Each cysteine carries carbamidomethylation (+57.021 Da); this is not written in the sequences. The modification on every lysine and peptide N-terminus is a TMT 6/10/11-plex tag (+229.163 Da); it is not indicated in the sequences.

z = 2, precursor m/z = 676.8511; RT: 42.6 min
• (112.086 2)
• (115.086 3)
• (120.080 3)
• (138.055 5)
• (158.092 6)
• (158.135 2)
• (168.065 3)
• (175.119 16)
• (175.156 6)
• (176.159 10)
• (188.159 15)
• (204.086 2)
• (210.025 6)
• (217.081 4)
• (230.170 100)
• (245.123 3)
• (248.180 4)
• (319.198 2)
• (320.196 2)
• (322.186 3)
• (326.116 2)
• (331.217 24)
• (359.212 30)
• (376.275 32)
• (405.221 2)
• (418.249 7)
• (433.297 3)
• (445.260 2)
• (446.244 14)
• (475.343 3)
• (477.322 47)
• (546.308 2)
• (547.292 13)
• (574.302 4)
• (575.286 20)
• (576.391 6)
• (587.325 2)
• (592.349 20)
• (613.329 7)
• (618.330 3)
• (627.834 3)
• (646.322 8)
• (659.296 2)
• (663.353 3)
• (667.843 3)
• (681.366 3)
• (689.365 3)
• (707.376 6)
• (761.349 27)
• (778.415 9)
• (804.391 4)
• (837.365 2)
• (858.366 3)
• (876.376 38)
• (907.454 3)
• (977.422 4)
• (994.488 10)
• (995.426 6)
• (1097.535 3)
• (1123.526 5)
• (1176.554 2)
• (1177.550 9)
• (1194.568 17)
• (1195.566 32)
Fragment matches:
y1: 376.275
y2: 477.322
y3: 592.349
y4: 707.376
y5: 778.415
y6: 907.454
y7: 994.488
b1: 359.212
b2: 446.244
b3: 575.286
b4: 646.322
b5: 761.349
b6: 876.376
b7: 977.422
y4-H2O: 689.365
b6-H2O: 858.366
a1: 331.217
a2: 418.249
a3: 547.292
a4: 618.330
parent-H2O^2+: 667.843
int. SE: 217.081
whole tag: 230.170
Best candidate: ESEADN(+0.98)TK
Est. probability: 0.99
PTMs: deamidation on N6
Molecular formula: C50[13C]8H95N11[15N]2O23
Share of listed intensity explained: 66%
Cleavages seen: 7 of 7
Protein: PDZ and LIM domain protein 5 (PDLIM5, Q96HC4)
Protein positions: 297-304
Species: Homo sapiens
Precursor neutral mass: 1351.688 Da
Order not shown by the fragments: none

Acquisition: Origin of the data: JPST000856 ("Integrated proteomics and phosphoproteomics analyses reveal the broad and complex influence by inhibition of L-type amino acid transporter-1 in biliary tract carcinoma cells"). The sample was taken from Homo sapiens. Recorded for this sample: strain: KKU-100; material: biliary tract cancer cells; extract: whole proteome. Enzyme: trypsin. The peptides were measured on Q Exactive.